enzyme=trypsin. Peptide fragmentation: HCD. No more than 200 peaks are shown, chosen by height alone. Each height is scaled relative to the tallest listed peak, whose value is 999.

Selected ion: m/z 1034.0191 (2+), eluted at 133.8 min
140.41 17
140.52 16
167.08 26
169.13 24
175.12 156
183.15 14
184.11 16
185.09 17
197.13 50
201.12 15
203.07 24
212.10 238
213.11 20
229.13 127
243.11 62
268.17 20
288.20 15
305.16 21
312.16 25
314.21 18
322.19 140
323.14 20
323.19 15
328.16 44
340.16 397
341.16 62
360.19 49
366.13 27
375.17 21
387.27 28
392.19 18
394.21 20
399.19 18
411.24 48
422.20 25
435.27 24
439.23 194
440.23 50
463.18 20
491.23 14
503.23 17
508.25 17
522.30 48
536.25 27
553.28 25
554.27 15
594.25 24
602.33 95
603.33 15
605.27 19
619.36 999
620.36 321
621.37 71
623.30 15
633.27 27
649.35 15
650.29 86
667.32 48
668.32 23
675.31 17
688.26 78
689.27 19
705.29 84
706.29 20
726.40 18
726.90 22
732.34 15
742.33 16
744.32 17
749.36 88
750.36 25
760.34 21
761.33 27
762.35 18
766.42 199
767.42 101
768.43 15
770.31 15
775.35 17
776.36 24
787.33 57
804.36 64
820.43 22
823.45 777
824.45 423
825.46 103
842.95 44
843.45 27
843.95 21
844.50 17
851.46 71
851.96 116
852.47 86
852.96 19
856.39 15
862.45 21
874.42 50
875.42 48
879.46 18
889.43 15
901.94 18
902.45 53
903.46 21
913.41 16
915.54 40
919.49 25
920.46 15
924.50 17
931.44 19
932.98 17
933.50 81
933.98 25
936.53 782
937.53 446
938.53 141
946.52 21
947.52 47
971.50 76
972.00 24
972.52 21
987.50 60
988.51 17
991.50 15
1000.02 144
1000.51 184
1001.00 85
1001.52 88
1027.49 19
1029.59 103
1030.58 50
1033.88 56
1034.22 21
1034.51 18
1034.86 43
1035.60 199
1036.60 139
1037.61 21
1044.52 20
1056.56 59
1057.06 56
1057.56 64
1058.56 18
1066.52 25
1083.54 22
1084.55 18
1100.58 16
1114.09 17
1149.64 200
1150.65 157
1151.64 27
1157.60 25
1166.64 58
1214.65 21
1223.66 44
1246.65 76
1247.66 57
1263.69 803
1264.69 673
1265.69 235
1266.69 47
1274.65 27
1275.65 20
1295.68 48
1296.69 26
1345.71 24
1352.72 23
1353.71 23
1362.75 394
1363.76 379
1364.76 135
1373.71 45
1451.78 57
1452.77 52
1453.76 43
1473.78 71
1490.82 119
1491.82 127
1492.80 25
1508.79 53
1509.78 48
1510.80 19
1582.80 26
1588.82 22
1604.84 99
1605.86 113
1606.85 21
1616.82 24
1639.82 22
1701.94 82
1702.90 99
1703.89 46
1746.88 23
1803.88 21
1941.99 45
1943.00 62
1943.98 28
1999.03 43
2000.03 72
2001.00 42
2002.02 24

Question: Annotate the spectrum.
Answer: 167.08 is internal PS-H2O; 175.12 is y1; 184.11 is internal PN-CO; 185.09 is internal PS; 201.12 is internal SI; 203.07 is b2; 212.10 is internal PN; 213.11 is internal PN isotope; 243.11 is internal NQ; 305.16 is y2-NH3; 322.19 is y2; 323.19 is y2 isotope; 328.16 is internal VNN; 340.16 is internal PNQ; 341.16 is internal PNQ isotope; 366.13 is b3; 375.17 is internal YPN; 435.27 is y3; 439.23 is internal PNQV; 440.23 is internal PNQV isotope; 463.18 is b4; 503.23 is internal YPNQ; 522.30 is y4; 553.28 is internal PNQVN; 554.27 is internal PNQVN isotope; 602.33 is y5-NH3; 603.33 is y5-NH3 isotope; 619.36 is y5; 620.36 is y5 isotope; 621.37 is y5 2nd isotope; 667.32 is internal PNQVNN; 668.32 is internal PNQVNN isotope; 688.26 is b6-NH3; 705.29 is b6; 706.29 is b6 isotope; 766.42 is y6; 767.42 is y6 isotope; 768.43 is y6 2nd isotope; 776.36 is a7; 787.33 is b7-NH3; 804.36 is b7; 823.45 is y7; 824.45 is y7 isotope; 825.46 is y7 2nd isotope; 842.95 is y15-NH3++; 843.45 is y15-NH3++ isotope; 843.95 is y15-NH3++ 2nd isotope; 851.46 is y15++; 851.96 is y15++ isotope; 932.98 is y16++; 936.53 is y8; 937.53 is y8 isotope; 938.53 is y8 2nd isotope; 1149.64 is y10; 1150.65 is y10 isotope; 1246.65 is y11-NH3; 1247.66 is y11-NH3 isotope; 1263.69 is y11; 1264.69 is y11 isotope; 1265.69 is y11 2nd isotope; 1266.69 is y11 3rd isotope; 1362.75 is y12; 1363.76 is y12 isotope; 1364.76 is y12 2nd isotope; 1473.78 is y13-NH3; 1490.82 is y13; 1491.82 is y13 isotope; 1604.84 is y14; 1605.86 is y14 isotope; 1606.85 is y14 2nd isotope

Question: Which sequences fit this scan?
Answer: SDYPNQVNNVLGFPSIFR
Assignment confidence: 99%
Runners-up: none in contention

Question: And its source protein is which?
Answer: NAD-binding malic protein (AZI86_14800, A0A150WKC2, Bdellovibrio bacteriovorus), residues 319 to 336 (other genes whose proteins hold it: 3).

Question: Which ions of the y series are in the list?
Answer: y1, y2, y3, y4, y5, y6, y7, y8, y10, y11, y12, y13, y14, y15 and y16.

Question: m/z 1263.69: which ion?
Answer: Identity of m/z 1263.69: y11 - the last 11 residues (NNVLGFPSIFR), charge 1+.

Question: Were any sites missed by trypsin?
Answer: There are none.